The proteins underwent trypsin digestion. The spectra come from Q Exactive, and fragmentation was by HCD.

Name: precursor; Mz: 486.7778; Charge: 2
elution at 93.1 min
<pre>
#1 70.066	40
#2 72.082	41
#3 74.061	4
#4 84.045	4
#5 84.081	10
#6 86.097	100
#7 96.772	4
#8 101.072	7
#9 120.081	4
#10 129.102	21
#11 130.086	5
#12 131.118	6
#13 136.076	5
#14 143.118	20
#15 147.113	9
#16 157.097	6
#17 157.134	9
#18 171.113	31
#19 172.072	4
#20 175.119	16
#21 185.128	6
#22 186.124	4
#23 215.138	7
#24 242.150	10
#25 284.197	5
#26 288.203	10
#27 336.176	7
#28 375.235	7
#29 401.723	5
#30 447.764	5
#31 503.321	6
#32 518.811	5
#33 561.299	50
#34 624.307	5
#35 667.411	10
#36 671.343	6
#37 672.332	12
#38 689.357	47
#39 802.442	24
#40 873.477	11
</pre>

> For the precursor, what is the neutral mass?
From (m/z − 1.00728) × 2 we get 971.541 Da.

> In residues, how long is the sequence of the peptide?
9 amino acid residues.

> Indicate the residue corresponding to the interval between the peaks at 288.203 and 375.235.
Gap of 87.032 observed, consistent with residue mass 87.032 for serine (S).

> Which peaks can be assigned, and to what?
imm V = 72.08; imm E-H2O = 84.05; imm L/I = 86.10; imm Q = 101.07; a2 = 143.12; internal AI-CO = 157.13; b2 = 171.11; y1 = 175.12; internal AI = 185.13; internal IQ = 242.15; b3 = 284.20; y2 = 288.20; y6-H2O^2 = 336.18; y3 = 375.24; y7^2 = 401.72; y5 = 561.30; y6-H2O = 671.34; y6-NH3 = 672.33; y6 = 689.36; y7 = 802.44; y8 = 873.48

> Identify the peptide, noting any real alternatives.
VAIQGESLR
Estimated probability: 99%
Other contenders: none

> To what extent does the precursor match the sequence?
Expected m/z 486.7773; deviation +1.1 ppm.

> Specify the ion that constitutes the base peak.
At m/z 86.097: imm L/I, corresponding to the immonium ion of leucine or isoleucine.

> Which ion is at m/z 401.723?
m/z: 401.723 | Ion: y7^2 | Description: the last 7 residues (IQGESLR), charge 2+